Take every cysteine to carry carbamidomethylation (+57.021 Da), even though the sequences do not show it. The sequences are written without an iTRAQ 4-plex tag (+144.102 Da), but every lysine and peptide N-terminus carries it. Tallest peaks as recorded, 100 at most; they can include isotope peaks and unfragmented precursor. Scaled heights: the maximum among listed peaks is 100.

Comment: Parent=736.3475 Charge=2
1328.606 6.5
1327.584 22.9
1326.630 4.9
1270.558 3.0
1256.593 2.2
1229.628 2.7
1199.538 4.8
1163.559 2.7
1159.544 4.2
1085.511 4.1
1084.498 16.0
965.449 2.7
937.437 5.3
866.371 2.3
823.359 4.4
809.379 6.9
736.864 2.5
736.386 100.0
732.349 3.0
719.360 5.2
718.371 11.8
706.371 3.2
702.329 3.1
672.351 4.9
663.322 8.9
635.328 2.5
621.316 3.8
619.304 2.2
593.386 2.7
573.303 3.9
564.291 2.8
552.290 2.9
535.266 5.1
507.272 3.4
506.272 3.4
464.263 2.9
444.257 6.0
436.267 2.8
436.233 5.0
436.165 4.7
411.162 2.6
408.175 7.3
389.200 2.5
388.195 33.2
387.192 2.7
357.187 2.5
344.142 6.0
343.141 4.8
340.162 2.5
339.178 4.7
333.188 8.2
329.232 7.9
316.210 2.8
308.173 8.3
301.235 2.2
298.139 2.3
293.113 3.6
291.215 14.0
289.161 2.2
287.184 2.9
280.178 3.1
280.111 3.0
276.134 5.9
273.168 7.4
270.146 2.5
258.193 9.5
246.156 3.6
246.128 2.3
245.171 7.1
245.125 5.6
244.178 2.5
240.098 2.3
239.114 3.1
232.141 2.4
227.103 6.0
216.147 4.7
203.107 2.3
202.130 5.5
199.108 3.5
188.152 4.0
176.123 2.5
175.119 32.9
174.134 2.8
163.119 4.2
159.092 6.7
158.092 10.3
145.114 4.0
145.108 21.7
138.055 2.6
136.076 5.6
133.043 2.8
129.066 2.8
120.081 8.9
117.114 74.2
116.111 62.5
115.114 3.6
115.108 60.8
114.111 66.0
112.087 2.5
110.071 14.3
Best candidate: GADFQCFQQAR
Certainty: near certain
Mass error: +0.6 ppm; Matched intensity: 54%; Bonds covered: 8 of 10; Source protein: Collagen alpha-1(XVIII) chain (Col18a1, P39061); Organism: Mus musculus; Measured neutral mass: 1470.680 Da; Residues whose order the peaks leave open: F7-Q9
Marked peaks:
175.12	y1
246.16	y2
809.38	y6
937.44	y7
1084.50	y8
1199.54	y9
1270.56	y10
202.13	b1
273.17	b2
388.20	b3
535.27	b4
663.32	b5
823.36	b6
158.09	y1-NH3
357.19	y3-NH3
174.13	a1
245.17	a2
507.27	a4
635.33	a5
436.17	int. FQC
112.09	Imm-R-NH3
120.08	Imm-F
133.04	Imm-C(cam)
145.11	cleaved tag
114.11	reporter
115.11	reporter
115.11	reporter
116.11	reporter
117.11	reporter
176.12	y1 isotope
389.20	b3 isotope
1085.51	y8 isotope

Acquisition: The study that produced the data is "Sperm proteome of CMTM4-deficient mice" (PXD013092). Species: Mus musculus. Recorded for this sample: material: sperm; itraq mix: Cmtm4 knockout and wild type. Cleavage enzyme: trypsin. Instrument = Q Exactive.